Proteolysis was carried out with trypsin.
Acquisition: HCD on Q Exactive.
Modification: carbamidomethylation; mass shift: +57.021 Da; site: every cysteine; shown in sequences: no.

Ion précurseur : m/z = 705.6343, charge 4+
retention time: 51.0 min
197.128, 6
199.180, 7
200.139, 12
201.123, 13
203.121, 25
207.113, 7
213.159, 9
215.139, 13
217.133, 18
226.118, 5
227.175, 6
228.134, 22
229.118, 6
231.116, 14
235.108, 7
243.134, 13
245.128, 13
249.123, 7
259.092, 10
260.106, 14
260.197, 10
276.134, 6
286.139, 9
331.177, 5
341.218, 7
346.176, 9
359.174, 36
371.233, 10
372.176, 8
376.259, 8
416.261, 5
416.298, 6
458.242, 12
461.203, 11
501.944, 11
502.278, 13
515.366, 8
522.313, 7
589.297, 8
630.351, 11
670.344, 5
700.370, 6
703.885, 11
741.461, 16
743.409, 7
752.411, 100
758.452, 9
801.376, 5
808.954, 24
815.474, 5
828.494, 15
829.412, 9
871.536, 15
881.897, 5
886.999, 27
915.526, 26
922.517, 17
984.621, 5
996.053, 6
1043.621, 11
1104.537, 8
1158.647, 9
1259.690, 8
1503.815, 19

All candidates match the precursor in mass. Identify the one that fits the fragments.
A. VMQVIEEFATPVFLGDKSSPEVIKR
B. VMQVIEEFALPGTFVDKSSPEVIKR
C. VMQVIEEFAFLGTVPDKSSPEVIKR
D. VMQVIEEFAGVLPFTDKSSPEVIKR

Candidate D.

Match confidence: almost certain
Annotation: 416.30: y3; 515.37: y4; 741.46: y6; 371.23: y6++; 828.49: y7; 915.53: y8; 1043.62: y9; 522.31: y9++; 1158.65: y10; 1259.69: y11; 630.35: y11++; 703.89: y12++; 1503.82: y13; 752.41: y13++; 501.94: y13+++; 808.95: y14++; 887.00: y16++; 922.52: y17++; 996.05: y18++; 231.12: b2; 359.17: b3; 458.24: b4; 700.37: b6; 829.41: b7; 1104.54: b10; 200.14: y3-NH3++; 743.41: y13-H2O++; 203.12: a2; 331.18: a3; 201.12: internal-EV-CO; 213.16: internal-VI; 215.14: internal-IE-CO; 217.13: internal-PF-CO; 228.13: internal-QV; 229.12: internal-EV; 243.13: internal-IE; 245.13: internal-PF; 249.12: internal-FT; 259.09: internal-EE; 260.11: internal-MQ; 276.13: internal-FAG; 341.22: internal-QVI; 346.18: internal-PFT; 372.18: internal-IEE; 461.20: internal-PFTD; 589.30: internal-PFTDK; 502.28: y13+++ iso1